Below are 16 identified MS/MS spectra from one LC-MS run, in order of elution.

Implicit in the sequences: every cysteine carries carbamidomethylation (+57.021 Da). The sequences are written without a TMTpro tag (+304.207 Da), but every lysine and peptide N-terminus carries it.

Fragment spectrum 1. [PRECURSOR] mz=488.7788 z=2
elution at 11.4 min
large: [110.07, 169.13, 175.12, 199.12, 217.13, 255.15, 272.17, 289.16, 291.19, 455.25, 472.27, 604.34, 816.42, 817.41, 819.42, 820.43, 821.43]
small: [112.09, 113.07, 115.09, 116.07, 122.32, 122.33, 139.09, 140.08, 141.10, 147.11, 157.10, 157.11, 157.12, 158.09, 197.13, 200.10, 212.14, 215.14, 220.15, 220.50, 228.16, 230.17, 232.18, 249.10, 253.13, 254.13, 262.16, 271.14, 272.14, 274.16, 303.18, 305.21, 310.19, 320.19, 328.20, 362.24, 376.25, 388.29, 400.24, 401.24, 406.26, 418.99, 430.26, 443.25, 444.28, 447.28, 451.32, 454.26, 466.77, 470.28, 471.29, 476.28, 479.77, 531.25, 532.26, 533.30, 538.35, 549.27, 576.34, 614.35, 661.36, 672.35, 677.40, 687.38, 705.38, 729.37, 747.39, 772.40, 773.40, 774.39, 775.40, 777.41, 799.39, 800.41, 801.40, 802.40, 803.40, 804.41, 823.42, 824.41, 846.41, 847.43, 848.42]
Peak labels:
immonium R-NH3 112.09
y_1-H2O 157.11
y_1-NH3 158.09
y_1 175.12
y_2-NH3 255.15
y_6-NH3++ 271.14
y_2 272.17
whole tag 305.21
b_1 362.24
b_3 476.28
prec-H2O++ 479.77
b_4 533.30
a_5 576.34
b_5 604.34
a_6 677.40
b_6-H2O 687.38
b_6 705.38
Best match: GGGGATPR
How sure: 90%
Error: +0.8 ppm | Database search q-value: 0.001 | Stretches of unproven order: none

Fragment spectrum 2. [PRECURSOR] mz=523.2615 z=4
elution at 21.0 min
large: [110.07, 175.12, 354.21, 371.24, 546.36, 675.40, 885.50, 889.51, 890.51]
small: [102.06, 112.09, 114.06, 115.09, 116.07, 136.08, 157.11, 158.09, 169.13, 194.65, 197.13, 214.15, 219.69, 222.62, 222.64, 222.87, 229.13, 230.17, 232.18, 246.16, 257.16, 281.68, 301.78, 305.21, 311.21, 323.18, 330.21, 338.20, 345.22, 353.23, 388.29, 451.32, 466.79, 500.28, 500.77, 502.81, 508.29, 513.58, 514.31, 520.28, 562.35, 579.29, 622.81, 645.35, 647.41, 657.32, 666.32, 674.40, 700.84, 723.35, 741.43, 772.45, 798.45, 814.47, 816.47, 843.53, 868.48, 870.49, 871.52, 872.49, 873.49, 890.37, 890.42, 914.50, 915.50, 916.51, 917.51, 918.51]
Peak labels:
immonium E 102.06
immonium H 110.07
immonium R-NH3 112.09
immonium Y 136.08
y_1-H2O 157.11
y_1-NH3 158.09
y_1 175.12
y_2-NH3 229.13
y_2 246.16
whole tag 305.21
y_5++ 323.18
y_3 345.22
y_4 508.29
b_7++ 579.29
b_8++ 622.81
y_5 645.35
b_9-H2O++ 657.32
b_9++ 666.32
b_10++ 723.35
Best match: YRDTTSESSNHYVAR
How sure: 99%
Error: +0.9 ppm | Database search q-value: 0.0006 | Stretches of unproven order: Y1-E7

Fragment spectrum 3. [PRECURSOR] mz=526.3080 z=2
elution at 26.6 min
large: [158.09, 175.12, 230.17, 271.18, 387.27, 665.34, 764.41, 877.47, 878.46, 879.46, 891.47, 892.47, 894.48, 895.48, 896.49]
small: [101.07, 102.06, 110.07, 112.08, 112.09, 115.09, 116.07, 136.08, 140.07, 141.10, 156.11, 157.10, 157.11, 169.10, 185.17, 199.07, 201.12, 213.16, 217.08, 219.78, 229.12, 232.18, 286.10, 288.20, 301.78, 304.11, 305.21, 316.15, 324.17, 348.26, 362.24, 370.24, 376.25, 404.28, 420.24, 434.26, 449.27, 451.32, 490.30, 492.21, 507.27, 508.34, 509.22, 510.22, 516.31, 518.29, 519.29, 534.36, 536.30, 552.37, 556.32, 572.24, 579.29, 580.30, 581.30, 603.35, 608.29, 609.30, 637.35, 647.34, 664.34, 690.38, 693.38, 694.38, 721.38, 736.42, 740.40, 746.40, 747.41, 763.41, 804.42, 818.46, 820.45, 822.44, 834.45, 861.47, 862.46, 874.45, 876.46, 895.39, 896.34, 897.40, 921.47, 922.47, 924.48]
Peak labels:
immonium E 102.06
immonium R-NH3 112.09
y_1-H2O 157.11
y_1-NH3 158.09
y_1 175.12
y_2-NH3 271.18
int(SSE-H2O) 286.10
y_2 288.20
int(SSE) 304.11
whole tag 305.21
int(SEV) 316.15
b_1 362.24
y_3-NH3 370.24
y_3 387.27
b_2 449.27
y_4 516.31
b_3-H2O 518.29
b_3 536.30
y_5 603.35
a_4 637.35
b_4-H2O 647.34
b_4 665.34
y_6 690.38
a_5 736.42
b_5-H2O 746.40
b_5 764.41
Best match: GSSEVLR
How sure: 99%
Error: +1.9 ppm | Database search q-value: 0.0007 | Stretches of unproven order: none

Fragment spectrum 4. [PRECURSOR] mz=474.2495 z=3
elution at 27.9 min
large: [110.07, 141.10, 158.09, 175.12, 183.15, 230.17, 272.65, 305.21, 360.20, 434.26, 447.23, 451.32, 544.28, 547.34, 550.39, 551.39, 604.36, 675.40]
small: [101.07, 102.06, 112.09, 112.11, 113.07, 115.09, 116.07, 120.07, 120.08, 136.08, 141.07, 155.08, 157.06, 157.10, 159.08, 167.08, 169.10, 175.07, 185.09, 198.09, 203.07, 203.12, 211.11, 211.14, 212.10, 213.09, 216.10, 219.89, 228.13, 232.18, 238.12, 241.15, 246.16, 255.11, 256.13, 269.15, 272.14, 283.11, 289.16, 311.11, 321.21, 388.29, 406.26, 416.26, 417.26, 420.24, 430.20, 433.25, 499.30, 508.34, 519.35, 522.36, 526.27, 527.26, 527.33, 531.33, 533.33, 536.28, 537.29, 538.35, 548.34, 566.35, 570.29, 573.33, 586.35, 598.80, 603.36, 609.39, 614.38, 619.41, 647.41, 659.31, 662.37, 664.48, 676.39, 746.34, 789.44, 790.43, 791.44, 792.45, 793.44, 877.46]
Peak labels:
immonium E 102.06
immonium R-NH3 112.09
int(AS-H2O) 141.07
int(PS-CO) 157.10
y_1-NH3 158.09
int(AS) 159.08
int(PS-H2O) 167.08
int(SD-CO) 175.07
y_1 175.12
int(PS) 185.09
int(GAS-H2O) 198.09
int(SD) 203.07
int(DP) 213.09
int(GAS) 216.10
int(PSA-H2O) 238.12
int(PSA) 256.13
y_2-NH3 272.14
y_5++ 272.65
y_2 289.16
whole tag 305.21
y_3 360.20
a_1 406.26
y_4-NH3 430.20
b_1 434.26
y_4 447.23
a_2 519.35
y_5-H2O 526.27
y_5-NH3 527.26
y_5 544.28
b_2 547.34
b_3-H2O 586.35
b_3 604.36
a_4 647.41
y_6 659.31
b_4 675.40
y_7 746.34
b_6 877.46
Best match: ELGASDPSANR
How sure: 99%
Error: -0.8 ppm | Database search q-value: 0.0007 | Stretches of unproven order: none

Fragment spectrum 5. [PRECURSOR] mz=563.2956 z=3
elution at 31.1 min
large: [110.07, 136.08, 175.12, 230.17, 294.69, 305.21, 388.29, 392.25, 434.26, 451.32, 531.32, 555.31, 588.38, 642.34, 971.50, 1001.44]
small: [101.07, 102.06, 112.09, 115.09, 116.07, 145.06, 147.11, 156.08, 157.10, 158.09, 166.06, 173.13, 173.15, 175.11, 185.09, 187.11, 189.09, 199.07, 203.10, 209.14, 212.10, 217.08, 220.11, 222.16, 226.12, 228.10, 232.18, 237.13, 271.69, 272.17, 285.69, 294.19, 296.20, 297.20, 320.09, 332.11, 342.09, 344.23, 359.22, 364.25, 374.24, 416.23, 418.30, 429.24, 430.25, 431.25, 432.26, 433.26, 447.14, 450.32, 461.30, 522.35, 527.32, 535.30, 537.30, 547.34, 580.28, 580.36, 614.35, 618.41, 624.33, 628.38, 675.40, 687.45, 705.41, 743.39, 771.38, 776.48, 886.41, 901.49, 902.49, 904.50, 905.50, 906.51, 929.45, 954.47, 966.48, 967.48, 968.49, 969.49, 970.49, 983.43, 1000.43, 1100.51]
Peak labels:
immonium E 102.06
immonium H 110.07
immonium Y 136.08
int(SE-CO) 189.09
int(SE-H2O) 199.07
int(VH-CO) 209.14
int(SE) 217.08
int(VH) 237.13
y_2++ 294.69
whole tag 305.21
int(SED) 332.11
y_3++ 344.23
a_1 364.25
b_1 392.25
int(SEDD) 447.14
y_1 451.32
a_2 527.32
b_2-H2O 537.30
b_2 555.31
y_2 588.38
a_3 614.35
b_3-H2O 624.33
b_3 642.34
y_3 687.45
a_4 743.39
b_4 771.38
b_5 886.41
b_6-H2O 983.43
b_6 1001.44
b_7 1100.51
Best match: SYSEDDVHK
How sure: 99%
Error: -3.6 ppm | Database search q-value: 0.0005 | Stretches of unproven order: none

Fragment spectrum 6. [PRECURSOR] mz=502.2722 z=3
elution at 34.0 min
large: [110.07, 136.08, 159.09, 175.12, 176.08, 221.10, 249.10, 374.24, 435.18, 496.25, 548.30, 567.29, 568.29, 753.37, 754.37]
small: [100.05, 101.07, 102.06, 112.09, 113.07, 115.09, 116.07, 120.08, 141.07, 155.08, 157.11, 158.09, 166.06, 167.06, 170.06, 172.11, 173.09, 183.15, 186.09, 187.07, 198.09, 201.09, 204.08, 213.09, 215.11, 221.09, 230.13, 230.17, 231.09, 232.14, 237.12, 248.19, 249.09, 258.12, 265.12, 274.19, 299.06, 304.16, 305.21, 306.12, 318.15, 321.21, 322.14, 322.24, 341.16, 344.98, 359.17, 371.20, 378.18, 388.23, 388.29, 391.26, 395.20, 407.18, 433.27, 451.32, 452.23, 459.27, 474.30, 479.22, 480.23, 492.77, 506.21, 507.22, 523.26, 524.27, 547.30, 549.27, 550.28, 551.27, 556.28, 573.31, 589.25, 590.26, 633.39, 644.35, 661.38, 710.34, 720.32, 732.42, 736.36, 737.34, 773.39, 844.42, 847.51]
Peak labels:
immonium Q 101.07
immonium E 102.06
immonium R-NH3 112.09
y_1-H2O 157.11
y_1-NH3 158.09
y_1 175.12
y_2 274.19
whole tag 305.21
y_3-NH3 371.20
y_3 388.23
b_1 433.27
y_4 459.27
b_2 548.30
y_5-NH3 556.28
y_5 573.31
a_3 633.39
y_6 644.35
b_3 661.38
b_4 732.42
y_7 773.39
y_8 844.42
Best match: QDLAEANANVR
How sure: 90%
Error: -1.2 ppm | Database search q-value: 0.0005 | Stretches of unproven order: none

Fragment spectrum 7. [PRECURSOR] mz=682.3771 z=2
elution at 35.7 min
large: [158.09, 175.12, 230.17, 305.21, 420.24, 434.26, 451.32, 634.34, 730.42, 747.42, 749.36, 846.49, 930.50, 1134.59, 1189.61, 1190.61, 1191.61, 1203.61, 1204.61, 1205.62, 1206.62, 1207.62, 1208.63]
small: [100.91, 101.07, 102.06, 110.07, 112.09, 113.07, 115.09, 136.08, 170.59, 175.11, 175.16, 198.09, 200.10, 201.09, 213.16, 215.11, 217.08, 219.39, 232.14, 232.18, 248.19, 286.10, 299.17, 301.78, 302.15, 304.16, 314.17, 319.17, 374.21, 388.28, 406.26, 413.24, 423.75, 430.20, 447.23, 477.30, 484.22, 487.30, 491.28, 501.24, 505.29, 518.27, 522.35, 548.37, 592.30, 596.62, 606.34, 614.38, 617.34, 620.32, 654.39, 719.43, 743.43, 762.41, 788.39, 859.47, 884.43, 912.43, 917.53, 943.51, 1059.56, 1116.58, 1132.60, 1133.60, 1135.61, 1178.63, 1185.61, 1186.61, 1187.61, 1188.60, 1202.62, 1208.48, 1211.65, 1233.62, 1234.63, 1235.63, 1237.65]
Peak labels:
immonium Q 101.07
immonium E 102.06
immonium R-NH3 112.09
y_1-NH3 158.09
y_1 175.12
y_2-NH3 215.11
y_2 232.14
int(VAQ) 299.17
y_3-NH3 302.15
whole tag 305.21
int(AEI) 314.17
y_3 319.17
a_1 406.26
int(AEIV) 413.24
y_4-NH3 430.20
b_1 434.26
y_4 447.23
a_2 477.30
y_5-NH3 501.24
b_2 505.29
y_5 518.27
a_3 606.34
y_6 617.34
b_3 634.34
a_4 719.43
y_7 730.42
b_4 747.42
b_5 846.49
y_8 859.47
b_6 917.53
y_9 930.50
Best match: EAEIVAQSGR
How sure: 99%
Error: -2.3 ppm | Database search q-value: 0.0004 | Stretches of unproven order: none

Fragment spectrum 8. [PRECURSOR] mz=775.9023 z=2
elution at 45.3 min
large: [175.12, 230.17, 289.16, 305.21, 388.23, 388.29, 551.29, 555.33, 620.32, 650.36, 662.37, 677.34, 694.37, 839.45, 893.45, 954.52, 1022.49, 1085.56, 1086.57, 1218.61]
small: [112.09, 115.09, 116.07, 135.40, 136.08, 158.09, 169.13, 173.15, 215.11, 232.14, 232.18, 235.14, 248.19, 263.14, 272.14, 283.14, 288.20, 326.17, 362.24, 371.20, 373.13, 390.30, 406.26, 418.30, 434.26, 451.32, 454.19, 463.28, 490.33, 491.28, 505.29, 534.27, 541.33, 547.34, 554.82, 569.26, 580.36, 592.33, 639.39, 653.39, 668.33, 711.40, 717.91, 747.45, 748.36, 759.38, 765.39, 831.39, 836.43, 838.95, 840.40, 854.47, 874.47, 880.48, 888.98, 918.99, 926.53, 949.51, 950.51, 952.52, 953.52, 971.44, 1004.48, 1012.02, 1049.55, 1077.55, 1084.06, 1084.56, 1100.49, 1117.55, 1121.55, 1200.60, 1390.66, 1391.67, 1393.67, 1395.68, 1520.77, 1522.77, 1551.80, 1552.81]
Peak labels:
immonium Y 136.08
whole tag 305.21
a_1 406.26
b_1 434.26
y_1 451.32
b_2 505.29
y_2 580.36
b_4 677.34
y_3 711.40
b_5 840.40
y_4 874.47
b_6 971.44
b_7 1100.49
y_7 1117.55
Best match: EAGDYMEK
How sure: 90%
Error: -2.8 ppm | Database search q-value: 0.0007 | Stretches of unproven order: G3-D4

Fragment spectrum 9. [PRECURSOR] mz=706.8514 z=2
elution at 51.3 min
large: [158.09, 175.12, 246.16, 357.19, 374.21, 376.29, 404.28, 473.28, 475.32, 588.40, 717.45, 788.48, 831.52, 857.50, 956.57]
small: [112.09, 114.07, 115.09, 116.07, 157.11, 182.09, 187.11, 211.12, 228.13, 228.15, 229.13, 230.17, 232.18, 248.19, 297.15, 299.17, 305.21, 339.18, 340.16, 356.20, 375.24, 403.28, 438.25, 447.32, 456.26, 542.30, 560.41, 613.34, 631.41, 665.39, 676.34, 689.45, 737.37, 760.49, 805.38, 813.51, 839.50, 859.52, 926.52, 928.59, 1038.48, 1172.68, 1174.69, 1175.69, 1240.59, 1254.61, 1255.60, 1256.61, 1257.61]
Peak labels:
immonium R-NH3 112.09
y_1-H2O 157.11
y_1-NH3 158.09
y_1 175.12
whole tag 305.21
y_3 375.24
y_5 676.34
b_4 737.37
y_6 805.38
b_6 1038.48
Best match: STDEWDLSR
How sure: 95%
Error: -1.5 ppm | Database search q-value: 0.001 | Stretches of unproven order: S1-D3, W5-D6, L7-S8

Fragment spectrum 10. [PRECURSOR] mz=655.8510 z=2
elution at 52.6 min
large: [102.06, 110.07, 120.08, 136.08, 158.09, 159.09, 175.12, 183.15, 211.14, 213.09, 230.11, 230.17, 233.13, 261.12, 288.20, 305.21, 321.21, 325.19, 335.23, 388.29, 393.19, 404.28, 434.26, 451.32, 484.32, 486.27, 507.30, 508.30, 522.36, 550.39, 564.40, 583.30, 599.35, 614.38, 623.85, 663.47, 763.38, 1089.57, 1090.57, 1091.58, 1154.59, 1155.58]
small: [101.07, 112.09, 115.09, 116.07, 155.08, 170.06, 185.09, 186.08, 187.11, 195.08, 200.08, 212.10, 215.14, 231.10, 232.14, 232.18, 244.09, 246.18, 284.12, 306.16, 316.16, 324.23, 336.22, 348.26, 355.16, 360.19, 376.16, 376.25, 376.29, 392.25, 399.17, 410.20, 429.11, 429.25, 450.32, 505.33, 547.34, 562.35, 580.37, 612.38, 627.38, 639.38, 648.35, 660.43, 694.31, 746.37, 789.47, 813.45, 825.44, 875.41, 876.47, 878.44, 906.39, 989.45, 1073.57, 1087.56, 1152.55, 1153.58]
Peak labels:
immonium E 102.06
immonium R-NH3 112.09
y_1-NH3 158.09
y_1 175.12
y_2 288.20
whole tag 305.21
b_1 434.26
y_4-CH4SO 484.32
a_2 505.33
y_5-CH4SO 599.35
prec-CH4SO++ 623.85
b_3 648.35
b_4 763.38
y_7-CH4SO 813.45
b_5 876.47
Best match: EVDDLM(ox)IR
How sure: 90%
Error: +0.2 ppm | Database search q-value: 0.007 | Stretches of unproven order: V2-D3

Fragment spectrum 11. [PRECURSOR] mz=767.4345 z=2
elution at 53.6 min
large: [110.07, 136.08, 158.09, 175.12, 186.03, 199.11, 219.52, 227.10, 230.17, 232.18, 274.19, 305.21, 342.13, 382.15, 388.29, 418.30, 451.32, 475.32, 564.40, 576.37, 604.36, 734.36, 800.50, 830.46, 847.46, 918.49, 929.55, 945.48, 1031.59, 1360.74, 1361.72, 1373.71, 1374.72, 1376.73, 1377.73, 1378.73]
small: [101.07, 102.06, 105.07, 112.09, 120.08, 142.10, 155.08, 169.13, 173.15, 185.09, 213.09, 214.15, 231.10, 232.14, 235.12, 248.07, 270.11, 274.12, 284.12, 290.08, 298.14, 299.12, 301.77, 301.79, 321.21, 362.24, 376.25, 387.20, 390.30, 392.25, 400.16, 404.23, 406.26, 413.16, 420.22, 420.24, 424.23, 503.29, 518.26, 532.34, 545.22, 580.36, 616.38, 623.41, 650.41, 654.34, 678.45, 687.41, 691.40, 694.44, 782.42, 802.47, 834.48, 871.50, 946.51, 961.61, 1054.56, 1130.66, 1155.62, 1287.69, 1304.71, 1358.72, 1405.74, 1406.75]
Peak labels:
immonium Q 101.07
immonium E 102.06
immonium R-NH3 112.09
y_1-NH3 158.09
y_1 175.12
whole tag 305.21
b_1 362.24
y_3-NH3 387.20
y_7-NH3++ 392.25
y_3 404.23
y_4 503.29
y_5 616.38
y_6 687.41
b_4 734.36
y_7 800.50
b_5 847.46
b_6 918.49
y_8 929.55
b_7 1031.59
y_10-NH3 1155.62
Best match: GNEELALVQTR
How sure: 90%
Error: +4.0 ppm | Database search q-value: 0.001 | Stretches of unproven order: N2-E3, Q9-T10

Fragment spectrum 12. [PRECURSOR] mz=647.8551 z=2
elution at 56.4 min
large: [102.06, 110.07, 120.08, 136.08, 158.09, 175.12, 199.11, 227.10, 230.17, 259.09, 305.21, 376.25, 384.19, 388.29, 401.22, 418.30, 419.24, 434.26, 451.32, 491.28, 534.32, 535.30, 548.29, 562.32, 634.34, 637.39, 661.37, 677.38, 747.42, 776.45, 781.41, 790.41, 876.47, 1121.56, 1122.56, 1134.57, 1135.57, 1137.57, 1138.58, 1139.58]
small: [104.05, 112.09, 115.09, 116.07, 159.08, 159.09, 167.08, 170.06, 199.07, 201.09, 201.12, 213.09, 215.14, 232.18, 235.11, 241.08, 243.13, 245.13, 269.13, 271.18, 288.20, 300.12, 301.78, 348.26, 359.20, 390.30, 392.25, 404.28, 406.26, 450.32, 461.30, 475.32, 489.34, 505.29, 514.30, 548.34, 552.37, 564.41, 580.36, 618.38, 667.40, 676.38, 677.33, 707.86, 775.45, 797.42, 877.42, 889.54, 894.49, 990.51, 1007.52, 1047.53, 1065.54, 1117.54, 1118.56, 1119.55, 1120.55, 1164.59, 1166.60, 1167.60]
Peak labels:
immonium E 102.06
immonium M 104.05
immonium R-NH3 112.09
y_1-NH3 158.09
y_1 175.12
y_2-NH3 271.18
y_2 288.20
whole tag 305.21
a_1 390.30
b_1 418.30
y_3 419.24
b_2 489.34
y_4 548.29
b_3 618.38
y_5 677.33
b_4 747.42
b_5 876.47
y_7 877.42
Best match: IAEEEMLR
How sure: 95%
Error: +2.6 ppm | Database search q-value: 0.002 | Stretches of unproven order: none
Likely also present: VGSEVLEECGEK (3+), giving y_1 451.32, b_2 461.30, b_3 548.34, y_2 580.36, y_3 637.39, b_4 677.38, b_5 776.45, y_4 797.42, b_6 889.54

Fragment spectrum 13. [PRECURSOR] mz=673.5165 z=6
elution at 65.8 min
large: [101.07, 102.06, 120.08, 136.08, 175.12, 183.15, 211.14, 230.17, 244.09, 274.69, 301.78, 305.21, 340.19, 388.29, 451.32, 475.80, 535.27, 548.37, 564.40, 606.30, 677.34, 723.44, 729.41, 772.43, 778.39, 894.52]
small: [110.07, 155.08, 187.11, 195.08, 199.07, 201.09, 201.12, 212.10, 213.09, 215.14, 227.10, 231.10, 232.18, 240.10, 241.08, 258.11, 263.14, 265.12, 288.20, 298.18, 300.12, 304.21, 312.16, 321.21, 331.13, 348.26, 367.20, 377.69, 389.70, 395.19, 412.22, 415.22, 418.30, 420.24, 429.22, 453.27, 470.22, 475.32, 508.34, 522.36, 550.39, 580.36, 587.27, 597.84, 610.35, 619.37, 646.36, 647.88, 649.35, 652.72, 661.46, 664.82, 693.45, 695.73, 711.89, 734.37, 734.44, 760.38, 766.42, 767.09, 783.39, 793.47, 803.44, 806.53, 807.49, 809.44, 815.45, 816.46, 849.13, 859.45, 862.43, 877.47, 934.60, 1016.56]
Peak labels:
immonium Q 101.07
immonium E 102.06
y_1 175.12
int(DAA) 258.11
int(PLS) 298.18
y_2++ 304.21
whole tag 305.21
int(SDQ) 331.13
b_1 420.24
y_5++ 475.80
b_2 535.27
int(PLSSSD) 587.27
y_7++ 597.84
b_3 606.30
a_4 649.35
y_11+++ 652.72
b_4 677.34
y_12+++ 695.73
y_9++ 711.89
y_13+++ 729.41
b_5-H2O 760.38
y_14+++ 772.43
b_5 778.39
Best match: DDAATPLSSSDQTQETETKEVEDTIEKR
How sure: 99%
Error: -0.9 ppm | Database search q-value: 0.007 | Stretches of unproven order: P6-Q14, T18-K19, E20-V21, E22-D23, T24-E26

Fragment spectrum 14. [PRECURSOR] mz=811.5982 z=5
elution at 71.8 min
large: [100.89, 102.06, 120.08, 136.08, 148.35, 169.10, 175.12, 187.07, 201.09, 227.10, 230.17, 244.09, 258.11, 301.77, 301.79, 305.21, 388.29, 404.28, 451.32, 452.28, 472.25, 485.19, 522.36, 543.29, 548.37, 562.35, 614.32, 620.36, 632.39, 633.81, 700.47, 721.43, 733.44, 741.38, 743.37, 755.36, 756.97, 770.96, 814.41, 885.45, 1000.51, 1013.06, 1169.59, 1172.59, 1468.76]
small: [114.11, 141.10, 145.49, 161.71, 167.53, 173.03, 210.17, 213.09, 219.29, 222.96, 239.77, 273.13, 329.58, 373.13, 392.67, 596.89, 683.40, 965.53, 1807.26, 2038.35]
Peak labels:
immonium E 102.06
immonium F 120.08
int(AP-CO) 141.10
int(AP) 169.10
y_1 175.12
int(EG) 187.07
int(EA) 201.09
int(PE) 227.10
int(GEG) 244.09
int(GEA) 258.11
whole tag 305.21
int(EGEG) 373.13
b_1 404.28
y_4 472.25
int(PEEE) 485.19
y_5 543.29
int(EK) 562.35
y_6 614.32
b_3 632.39
b_7++ 721.43
b_4 733.44
y_7 743.37
b_8++ 770.96
y_8 814.41
y_9 885.45
b_12++ 1013.06
Best match: VIDTFEKVPEEEEGEGEAGEGEAEAAEAAPAER
How sure: 90%
Error: +1.8 ppm | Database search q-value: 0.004 | Stretches of unproven order: I2-D3, F5-K7, P9-E12, E13-E24, P30-E32

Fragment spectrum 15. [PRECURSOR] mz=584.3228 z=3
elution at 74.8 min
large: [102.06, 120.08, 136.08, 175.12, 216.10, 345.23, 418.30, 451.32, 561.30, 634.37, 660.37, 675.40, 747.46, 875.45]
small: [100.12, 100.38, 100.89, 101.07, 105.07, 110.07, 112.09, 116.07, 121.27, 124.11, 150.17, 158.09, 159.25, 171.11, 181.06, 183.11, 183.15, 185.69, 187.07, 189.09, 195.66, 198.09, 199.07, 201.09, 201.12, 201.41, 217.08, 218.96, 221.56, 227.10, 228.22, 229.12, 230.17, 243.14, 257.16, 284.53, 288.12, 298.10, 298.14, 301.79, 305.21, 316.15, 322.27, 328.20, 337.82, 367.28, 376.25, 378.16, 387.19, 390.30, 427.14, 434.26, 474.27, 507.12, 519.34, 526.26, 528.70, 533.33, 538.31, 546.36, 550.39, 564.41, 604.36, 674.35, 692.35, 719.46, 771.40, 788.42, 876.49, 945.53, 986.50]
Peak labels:
immonium Q 101.07
immonium E 102.06
immonium R-NH3 112.09
y_1-NH3 158.09
int(AV) 171.11
y_1 175.12
int(TD-CO) 189.09
int(SQ-H2O) 198.09
int(TD-H2O) 199.07
int(EA) 201.09
int(DL-CO) 201.12
int(SQ) 216.10
int(TD) 217.08
int(DL) 229.12
int(LE) 243.14
y_2-NH3 257.16
int(SEA) 288.12
int(VSE-H2O) 298.14
whole tag 305.21
int(VSE) 316.15
y_3-NH3 328.20
y_3 345.23
int(VSEA) 387.19
a_1 390.30
b_1 418.30
y_4 474.27
b_2 519.34
y_5 561.30
b_3 634.37
y_6 660.37
b_4 747.46
y_7-NH3 771.40
y_7 788.42
y_8 875.45
Best match: ITDLESQVSEAVR
How sure: 99%
Error: +1.8 ppm | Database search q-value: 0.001 | Stretches of unproven order: A11-V12

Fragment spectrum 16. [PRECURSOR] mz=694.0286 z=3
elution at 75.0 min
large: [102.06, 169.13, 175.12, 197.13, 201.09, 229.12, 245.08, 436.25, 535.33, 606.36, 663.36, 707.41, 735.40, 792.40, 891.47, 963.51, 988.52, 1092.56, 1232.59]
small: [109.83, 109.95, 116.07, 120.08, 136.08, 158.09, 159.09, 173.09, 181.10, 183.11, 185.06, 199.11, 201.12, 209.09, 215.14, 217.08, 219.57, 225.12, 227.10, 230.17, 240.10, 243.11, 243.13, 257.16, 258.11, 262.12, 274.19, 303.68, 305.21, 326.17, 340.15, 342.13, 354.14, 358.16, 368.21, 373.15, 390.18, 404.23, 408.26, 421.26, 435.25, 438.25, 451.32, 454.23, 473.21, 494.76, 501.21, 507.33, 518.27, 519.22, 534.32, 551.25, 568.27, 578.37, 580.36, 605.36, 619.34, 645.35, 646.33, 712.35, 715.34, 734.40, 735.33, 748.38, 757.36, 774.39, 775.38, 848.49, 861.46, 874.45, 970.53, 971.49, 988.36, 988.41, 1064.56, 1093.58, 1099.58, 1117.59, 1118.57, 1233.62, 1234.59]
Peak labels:
immonium E 102.06
immonium F 120.08
y_1-NH3 158.09
int(PV-CO) 169.13
int(AE-CO) 173.09
y_1 175.12
int(PV) 197.13
int(EP-CO) 199.11
int(AE) 201.09
int(LD-CO) 201.12
int(EP-H2O) 209.09
int(EL-CO) 215.14
int(DE-CO) 217.08
int(EL-H2O) 225.12
int(EP) 227.10
int(LD) 229.12
int(EQ-H2O) 240.10
int(QN) 243.11
int(EL) 243.13
int(DE) 245.08
y_2-NH3 257.16
int(EQ) 258.11
int(NF) 262.12
y_2 274.19
whole tag 305.21
int(EPV) 326.17
int(ELD-H2O) 340.15
int(DEP) 342.13
int(ELD) 358.16
int(QNF) 390.18
y_3-NH3 404.23
a_1 408.26
y_3 421.26
b_1 436.25
int(PVEQ) 454.23
y_8++ 494.76
a_2 507.33
y_4-NH3 518.27
int(EQNF) 519.22
b_2 535.33
int(PVEQN) 568.27
a_3 578.37
b_3 606.36
y_5-NH3 646.33
y_5 663.36
a_4 707.41
int(PVEQNF) 715.34
b_4 735.40
y_6-H2O 774.39
y_6-NH3 775.38
y_6 792.40
b_5 848.49
y_7-NH3 874.45
y_7 891.47
b_6 963.51
y_8-NH3 971.49
y_8 988.52
a_7 1064.56
b_7 1092.56
y_10 1232.59
Best match: MVAELDEPVEQNFVR
How sure: 99%
Error: +0.4 ppm | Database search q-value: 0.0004 | Stretches of unproven order: Q11-N12

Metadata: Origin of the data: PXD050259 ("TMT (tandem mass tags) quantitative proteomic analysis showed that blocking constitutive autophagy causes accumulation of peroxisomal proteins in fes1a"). Origin (species): Arabidopsis thaliana. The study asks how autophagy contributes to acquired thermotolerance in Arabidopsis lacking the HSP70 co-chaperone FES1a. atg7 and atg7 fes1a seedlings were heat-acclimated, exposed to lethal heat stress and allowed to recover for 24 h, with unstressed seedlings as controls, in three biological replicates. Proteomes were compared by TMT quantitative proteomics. Conditions of this sample: material: seedlings; medium: MS solid medium. Digest: trypsin. Data were collected with HCD fragmentation on Q Exactive HF.